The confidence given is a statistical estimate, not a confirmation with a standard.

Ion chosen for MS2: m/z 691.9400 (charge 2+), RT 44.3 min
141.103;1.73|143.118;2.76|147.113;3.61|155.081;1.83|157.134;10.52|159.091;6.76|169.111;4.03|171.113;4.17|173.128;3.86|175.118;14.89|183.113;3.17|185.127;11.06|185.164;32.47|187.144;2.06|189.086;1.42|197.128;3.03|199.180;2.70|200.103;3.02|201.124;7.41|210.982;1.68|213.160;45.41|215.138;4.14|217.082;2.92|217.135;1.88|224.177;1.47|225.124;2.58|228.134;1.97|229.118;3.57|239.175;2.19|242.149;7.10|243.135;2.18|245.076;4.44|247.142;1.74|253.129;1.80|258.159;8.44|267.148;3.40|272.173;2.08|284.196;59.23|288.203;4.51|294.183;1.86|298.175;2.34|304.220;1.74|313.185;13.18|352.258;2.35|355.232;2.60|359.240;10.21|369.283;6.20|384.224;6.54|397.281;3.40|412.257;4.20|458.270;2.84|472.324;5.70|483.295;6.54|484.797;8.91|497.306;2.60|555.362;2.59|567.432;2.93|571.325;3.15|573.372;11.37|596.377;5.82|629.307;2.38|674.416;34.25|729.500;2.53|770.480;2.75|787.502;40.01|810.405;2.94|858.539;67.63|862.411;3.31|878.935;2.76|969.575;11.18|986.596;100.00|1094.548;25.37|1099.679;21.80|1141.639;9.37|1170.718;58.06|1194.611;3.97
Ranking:
1. IVAIQALTTIAIR (99%)
Calculated mass: 1381.8657 Da; Backbone bonds with an ion: 11 of 12; Precursor neutral mass: 1381.865 Da
Labelled peaks: 143.118 = int. VA-CO, 157.134 = int. AI-CO, 171.113 = int. VA, 175.118 = y1, 185.127 = int. AI, 185.164 = a2, 187.144 = int. LT-CO, 197.128 = int. LT-H2O, 200.103 = int. QA, 213.160 = b2, 215.138 = int. LT, 242.149 = int. IQ, 284.196 = b3, 288.203 = y2, 313.185 = int. AIQ, 359.240 = y3, 369.283 = a4, 384.224 = int. AIQA, 397.281 = b4, 412.257 = int. VAIQ, 472.324 = y4, 484.797 = y9-H2O 2+, 555.362 = y5-H2O, 573.372 = y5, 596.377 = b6, 674.416 = y6, 770.480 = y7-NH3, 787.502 = y7, 858.539 = y8, 969.575 = y9-NH3, 986.596 = y9, 1099.679 = y10, 1170.718 = y11

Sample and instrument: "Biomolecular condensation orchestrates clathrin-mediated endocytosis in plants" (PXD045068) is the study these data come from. The sample comes from Arabidopsis thaliana. Sample details: strain: PSB-D; material: cell suspension culture. Protein digestion was performed with trypsin. MS instrument: Q Exactive.